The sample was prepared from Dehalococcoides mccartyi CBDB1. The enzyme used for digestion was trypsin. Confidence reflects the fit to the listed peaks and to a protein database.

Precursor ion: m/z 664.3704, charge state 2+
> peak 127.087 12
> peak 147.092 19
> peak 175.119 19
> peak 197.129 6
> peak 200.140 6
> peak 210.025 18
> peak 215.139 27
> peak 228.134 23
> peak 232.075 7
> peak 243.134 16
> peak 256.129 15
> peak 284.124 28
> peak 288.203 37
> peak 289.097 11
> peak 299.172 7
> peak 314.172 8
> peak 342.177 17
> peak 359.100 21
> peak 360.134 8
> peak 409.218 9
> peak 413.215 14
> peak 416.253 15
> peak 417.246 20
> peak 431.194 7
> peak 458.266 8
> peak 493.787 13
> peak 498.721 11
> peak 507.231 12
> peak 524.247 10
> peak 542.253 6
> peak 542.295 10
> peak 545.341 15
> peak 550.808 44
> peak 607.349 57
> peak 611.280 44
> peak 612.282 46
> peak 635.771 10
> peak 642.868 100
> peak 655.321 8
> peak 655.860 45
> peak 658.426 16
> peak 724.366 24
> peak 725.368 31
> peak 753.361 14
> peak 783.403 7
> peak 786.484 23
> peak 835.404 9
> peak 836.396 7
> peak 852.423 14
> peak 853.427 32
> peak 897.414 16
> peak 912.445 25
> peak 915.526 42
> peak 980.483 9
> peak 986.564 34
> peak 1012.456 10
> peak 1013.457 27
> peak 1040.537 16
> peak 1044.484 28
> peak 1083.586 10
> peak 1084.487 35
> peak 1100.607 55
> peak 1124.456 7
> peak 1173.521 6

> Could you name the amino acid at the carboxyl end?
Arginine [R].

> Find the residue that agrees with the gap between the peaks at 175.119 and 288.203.
Taking the difference yields 113.084, in agreement with leucine or isoleucine (L/I), residue mass 113.084.

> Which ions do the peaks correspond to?
175.119 -> y1, 288.203 -> y2, 417.246 -> y3, 545.341 -> y4, 658.426 -> y5, 786.484 -> y6, 915.526 -> y7, 458.266 -> y7++, 986.564 -> y8, 493.787 -> y8++, 1100.607 -> y9, 550.808 -> y9++, 607.349 -> y10++, 228.134 -> b2, 342.177 -> b3, 413.215 -> b4, 542.253 -> b5, 783.403 -> b7, 1040.537 -> b9, 1083.586 -> y9-NH3, 542.295 -> y9-NH3++, 524.247 -> b5-H2O, 200.140 -> a2, 655.860 -> precursor-NH3++, 215.139 -> internal EL-CO, 243.134 -> internal EL, 299.172 -> internal INA

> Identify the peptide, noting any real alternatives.
(carb)-AINAEQIKELR
Confidence in the match: 85%